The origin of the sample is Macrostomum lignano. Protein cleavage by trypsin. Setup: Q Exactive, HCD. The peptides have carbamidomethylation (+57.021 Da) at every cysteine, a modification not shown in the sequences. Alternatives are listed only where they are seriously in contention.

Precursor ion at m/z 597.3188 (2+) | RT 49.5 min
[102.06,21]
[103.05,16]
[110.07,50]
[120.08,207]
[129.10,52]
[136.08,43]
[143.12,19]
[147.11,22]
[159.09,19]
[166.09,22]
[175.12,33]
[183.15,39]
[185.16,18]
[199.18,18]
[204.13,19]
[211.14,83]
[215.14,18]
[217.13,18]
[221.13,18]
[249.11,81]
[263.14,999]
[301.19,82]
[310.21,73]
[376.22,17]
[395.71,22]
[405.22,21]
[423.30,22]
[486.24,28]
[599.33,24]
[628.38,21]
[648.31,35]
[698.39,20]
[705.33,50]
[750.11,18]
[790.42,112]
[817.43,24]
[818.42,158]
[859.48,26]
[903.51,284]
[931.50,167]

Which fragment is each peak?
y2 263.14, a8 903.51, imm F 120.08, b8 931.50, b7 818.42, a7 790.42, int. LP 211.14, b6 705.33, int. LP-CO 183.15, b5 648.31, y1 166.09, b3 405.22, imm E 102.06, a2 221.13, y3 376.22

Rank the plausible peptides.
TFRNEGLLPF
Match confidence: confident